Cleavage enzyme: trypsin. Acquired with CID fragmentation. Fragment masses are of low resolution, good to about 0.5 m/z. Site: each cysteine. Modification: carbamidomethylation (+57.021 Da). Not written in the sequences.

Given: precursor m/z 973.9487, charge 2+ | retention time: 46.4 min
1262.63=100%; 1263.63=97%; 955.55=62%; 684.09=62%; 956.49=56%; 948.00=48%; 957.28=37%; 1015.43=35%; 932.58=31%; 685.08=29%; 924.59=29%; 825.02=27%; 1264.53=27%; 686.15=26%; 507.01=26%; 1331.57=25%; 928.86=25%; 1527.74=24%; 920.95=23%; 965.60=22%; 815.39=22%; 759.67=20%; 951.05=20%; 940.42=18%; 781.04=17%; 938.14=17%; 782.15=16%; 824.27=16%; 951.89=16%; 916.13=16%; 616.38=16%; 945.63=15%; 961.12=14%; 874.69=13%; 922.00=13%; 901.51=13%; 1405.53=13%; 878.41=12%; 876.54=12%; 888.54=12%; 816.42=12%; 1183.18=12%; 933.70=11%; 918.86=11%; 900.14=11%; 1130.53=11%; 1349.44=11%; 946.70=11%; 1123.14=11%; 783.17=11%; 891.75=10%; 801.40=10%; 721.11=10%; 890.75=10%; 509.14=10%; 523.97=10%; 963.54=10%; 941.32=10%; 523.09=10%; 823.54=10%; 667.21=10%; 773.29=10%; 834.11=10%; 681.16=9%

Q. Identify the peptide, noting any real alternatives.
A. WLEICDDNREPVGESK, 99%

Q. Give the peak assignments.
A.
| m/z | ion |
|---|---|
| 1015.43 | y9 |
| 932.58 | b7 |
| 1331.57 | b10 |
| 1527.74 | b12 |
| 616.38 | y6 |
| 901.51 | y8 |
| 1405.53 | y12 |
| 933.70 | b7 13C |
| 1130.53 | y10 |

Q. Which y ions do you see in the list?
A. y6, y8, y9, y10 and y12.